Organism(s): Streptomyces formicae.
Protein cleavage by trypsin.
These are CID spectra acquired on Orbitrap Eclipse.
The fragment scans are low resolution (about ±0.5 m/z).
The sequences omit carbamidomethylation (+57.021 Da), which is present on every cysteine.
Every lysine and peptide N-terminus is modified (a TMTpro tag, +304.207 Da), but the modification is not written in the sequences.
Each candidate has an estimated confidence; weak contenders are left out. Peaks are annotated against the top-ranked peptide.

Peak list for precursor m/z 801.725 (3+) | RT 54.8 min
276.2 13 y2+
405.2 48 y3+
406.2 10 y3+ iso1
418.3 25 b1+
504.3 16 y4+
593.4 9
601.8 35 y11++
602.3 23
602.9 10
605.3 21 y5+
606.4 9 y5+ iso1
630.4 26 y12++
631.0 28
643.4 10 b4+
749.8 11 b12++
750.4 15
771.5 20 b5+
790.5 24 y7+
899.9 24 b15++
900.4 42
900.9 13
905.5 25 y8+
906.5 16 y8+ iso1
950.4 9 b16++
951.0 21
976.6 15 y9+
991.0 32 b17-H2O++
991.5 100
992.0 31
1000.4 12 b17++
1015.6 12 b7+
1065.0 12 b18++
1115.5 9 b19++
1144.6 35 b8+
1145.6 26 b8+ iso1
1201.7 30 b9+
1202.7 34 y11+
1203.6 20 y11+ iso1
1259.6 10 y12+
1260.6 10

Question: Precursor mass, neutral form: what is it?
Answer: First m/z − 1.00728, then × 3: 2402.153 Da.

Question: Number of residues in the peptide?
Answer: 20 amino acid residues.

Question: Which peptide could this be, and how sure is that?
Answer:
- IGPAQDEEGPEADNATVETR, near certain

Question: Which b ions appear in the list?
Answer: b1, b4, b5, b7, b8, b9, b12, b15, b16, b17, b18 and b19.

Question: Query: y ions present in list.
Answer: y2, y3, y4, y5, y7, y8, y9, y11 and y12.